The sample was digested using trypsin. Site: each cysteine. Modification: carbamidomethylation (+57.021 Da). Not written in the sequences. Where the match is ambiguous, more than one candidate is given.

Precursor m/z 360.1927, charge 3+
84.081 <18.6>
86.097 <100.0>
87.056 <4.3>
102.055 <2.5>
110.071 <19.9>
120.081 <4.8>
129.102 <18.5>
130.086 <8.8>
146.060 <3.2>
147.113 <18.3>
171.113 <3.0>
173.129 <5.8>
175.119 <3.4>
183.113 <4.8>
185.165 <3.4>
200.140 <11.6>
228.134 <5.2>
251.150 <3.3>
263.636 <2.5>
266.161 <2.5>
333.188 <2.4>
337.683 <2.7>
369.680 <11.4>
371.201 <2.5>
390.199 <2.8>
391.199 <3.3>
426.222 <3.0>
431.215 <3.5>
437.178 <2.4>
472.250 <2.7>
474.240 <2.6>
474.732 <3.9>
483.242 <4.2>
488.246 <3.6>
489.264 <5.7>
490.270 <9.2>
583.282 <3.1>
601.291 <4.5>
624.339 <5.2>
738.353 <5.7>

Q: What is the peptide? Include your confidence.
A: INLHETSHK
Match probability: 0.99
Alternative assignments: none in contention

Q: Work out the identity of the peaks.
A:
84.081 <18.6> K-NH3 immonium
86.097 <100.0> L/I immonium
87.056 <4.3> N immonium
102.055 <2.5> E immonium
110.071 <19.9> H immonium
120.081 <4.8> unknown
129.102 <18.5> y1-H2O
130.086 <8.8> y1-NH3
146.060 <3.2> unknown
147.113 <18.3> y1
171.113 <3.0> unknown
173.129 <5.8> unknown
175.119 <3.4> unknown
183.113 <4.8> unknown
185.165 <3.4> unknown
200.140 <11.6> a2
228.134 <5.2> b2
251.150 <3.3> internal LH
263.636 <2.5> unknown
266.161 <2.5> y2-H2O
333.188 <2.4> unknown
337.683 <2.7> unknown
369.680 <11.4> y6 2+
371.201 <2.5> y3
390.199 <2.8> unknown
391.199 <3.3> unknown
426.222 <3.0> y7 2+
431.215 <3.5> unknown
437.178 <2.4> unknown
472.250 <2.7> y4
474.240 <2.6> y8-H2O 2+
474.732 <3.9> y8-NH3 2+
483.242 <4.2> y8 2+
488.246 <3.6> unknown
489.264 <5.7> unknown
490.270 <9.2> unknown
583.282 <3.1> y5-H2O
601.291 <4.5> y5
624.339 <5.2> unknown
738.353 <5.7> y6